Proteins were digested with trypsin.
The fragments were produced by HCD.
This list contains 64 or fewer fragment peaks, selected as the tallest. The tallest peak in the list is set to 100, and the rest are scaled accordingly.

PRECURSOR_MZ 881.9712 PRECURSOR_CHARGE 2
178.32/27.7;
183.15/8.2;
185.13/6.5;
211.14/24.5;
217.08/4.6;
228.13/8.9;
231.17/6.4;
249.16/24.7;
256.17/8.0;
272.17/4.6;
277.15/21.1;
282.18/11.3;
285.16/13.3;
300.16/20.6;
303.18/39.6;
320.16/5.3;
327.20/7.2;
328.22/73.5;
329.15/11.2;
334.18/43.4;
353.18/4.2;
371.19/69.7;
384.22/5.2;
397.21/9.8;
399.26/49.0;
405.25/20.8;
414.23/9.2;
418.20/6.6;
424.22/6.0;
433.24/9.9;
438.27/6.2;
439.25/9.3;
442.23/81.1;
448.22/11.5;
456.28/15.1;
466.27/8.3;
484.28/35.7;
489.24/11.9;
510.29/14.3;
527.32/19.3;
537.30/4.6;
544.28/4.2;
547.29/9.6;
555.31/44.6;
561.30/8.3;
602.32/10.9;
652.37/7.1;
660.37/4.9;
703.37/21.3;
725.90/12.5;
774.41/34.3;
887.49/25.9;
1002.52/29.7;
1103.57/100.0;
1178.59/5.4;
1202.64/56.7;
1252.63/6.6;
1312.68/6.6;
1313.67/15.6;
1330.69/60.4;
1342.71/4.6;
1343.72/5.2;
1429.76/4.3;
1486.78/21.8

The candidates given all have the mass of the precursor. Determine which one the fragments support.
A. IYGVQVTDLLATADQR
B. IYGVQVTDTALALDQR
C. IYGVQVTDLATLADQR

C; IYGVQVTDLATLADQR.

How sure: very high, 99%
Peak identities:
  185.13 internal-LA
  217.08 internal-TD
  228.13 internal-VQ
  249.16 a2
  277.15 b2
  285.16 internal-GVQ
  300.16 internal-DLA
  303.18 y2
  320.16 internal-YGV
  327.20 internal-VQV
  334.18 b3
  384.22 internal-GVQV
  399.26 internal-LATL
  405.25 a4
  418.20 y3
  433.24 b4
  448.22 internal-YGVQ
  489.24 y4
  544.28 b5-17
  561.30 b5
  602.32 y5
  660.37 b6
  703.37 y6
  774.41 y7
  887.49 y8
  1002.52 y9
  1103.57 y10
  1202.64 y11
  1312.68 y12-18
  1313.67 y12-17
  1330.69 y12
  1429.76 y13
  1486.78 y14